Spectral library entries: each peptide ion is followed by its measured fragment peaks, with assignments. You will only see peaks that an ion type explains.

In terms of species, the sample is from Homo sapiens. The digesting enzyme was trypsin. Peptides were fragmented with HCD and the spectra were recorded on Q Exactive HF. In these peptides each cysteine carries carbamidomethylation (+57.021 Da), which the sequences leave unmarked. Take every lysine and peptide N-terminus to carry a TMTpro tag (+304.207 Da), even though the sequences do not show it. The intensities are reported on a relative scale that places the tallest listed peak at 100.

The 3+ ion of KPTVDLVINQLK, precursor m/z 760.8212
305.215	20 [whole tag]
369.262	20 [b1 2+]
451.321	71 [y1]
517.847	9 [b4 2+]
564.405	38 [y2]
575.361	100 [b5 2+]
631.903	81 [b6 2+]
675.438	9 [y3-NH3]
681.437	65 [b7 2+]
692.463	18 [y3]
737.519	28 [b1]
737.979	14 [b8 2+]
789.481	7 [y4-NH3]
795.001	11 [b9 2+]
806.507	37 [y4]
919.592	30 [y5]
1149.715	7 [b5]
1361.868	6 [b7]
1543.939	7 [y11]
Certainty: 99%

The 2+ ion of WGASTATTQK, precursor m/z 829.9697
305.215	78 [whole tag]
451.321	100 [y1]
463.299	58 [a1]
491.294	93 [b1]
548.316	33 [b2]
561.369	15 [y2-H2O]
579.380	47 [y2]
591.358	19 [a3]
619.353	46 [b3]
680.427	56 [y3]
706.386	31 [b4]
781.476	53 [y4]
807.433	34 [b5]
820.968	19 [p-H2O 2+]
852.513	31 [y5]
860.463	12 [b6-H2O]
878.471	43 [b6]
953.561	24 [y6]
979.519	35 [b7]
1040.593	35 [y7]
1062.555	15 [b8-H2O]
1080.567	14 [b8]
1111.630	13 [y8]
1168.651	61 [y9]
1208.623	24 [b9]
Certainty: 99%

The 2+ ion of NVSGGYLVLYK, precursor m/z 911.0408
136.076	12 [immonium Y]
305.215	40 [whole tag]
391.263	9 [a1]
419.258	89 [b1]
451.321	97 [y1]
490.332	30 [a2]
518.327	51 [b2]
605.359	32 [b3]
614.385	86 [y2]
662.382	16 [b4]
719.402	34 [b5]
727.469	84 [y3]
826.537	35 [y4]
854.471	30 [a6]
882.466	88 [b6]
902.533	10 [p-NH3 2+]
939.621	18 [y5]
967.558	14 [a7]
995.551	100 [b7]
1066.628	10 [a8]
1094.619	93 [b8]
1159.707	7 [y7]
1207.704	49 [b9]
1216.738	11 [y8]
1303.759	15 [y9]
1370.764	14 [b10]
Certainty: 99%

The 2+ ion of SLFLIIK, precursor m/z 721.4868
261.160	7 [internal LF]
305.215	22 [whole tag]
364.252	8 [a1]
374.242	10 [internal LFL]
392.247	47 [b1]
451.321	75 [y1]
477.337	11 [a2]
487.322	7 [b2-H2O]
505.331	44 [b2]
564.405	68 [y2]
624.405	19 [a3]
634.388	4 [b3-H2O]
652.400	91 [b3]
677.489	40 [y3]
737.487	14 [a4]
765.484	100 [b4]
790.574	20 [y4]
850.575	8 [a5]
878.569	75 [b5]
937.642	15 [y5]
991.654	24 [b6]
1050.726	6 [y6]
Certainty: 95%

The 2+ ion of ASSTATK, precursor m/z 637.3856
305.215	78 [whole tag]
348.257	29 [a1]
376.252	80 [b1]
451.320	100 [y1]
463.282	22 [b2]
550.316	25 [b3]
552.369	53 [y2]
623.410	17 [y3]
651.367	27 [b4]
722.403	30 [b5]
724.454	20 [y4]
811.488	20 [y5]
823.448	39 [b6]
898.517	26 [y6]
Certainty: 99%

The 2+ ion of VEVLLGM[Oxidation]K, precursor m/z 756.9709
305.215	10 [whole tag]
451.321	32 [y1]
515.316	100 [b2-H2O]
533.326	15 [b2]
591.380	67 [y3-CH4SO]
614.385	15 [b3-H2O]
632.396	36 [b3]
655.378	48 [y3]
704.464	52 [y4-CH4SO]
768.462	44 [y4]
817.549	58 [y5-CH4SO]
881.547	43 [y5]
916.618	29 [y6-CH4SO]
980.616	16 [y6]
Certainty: 98%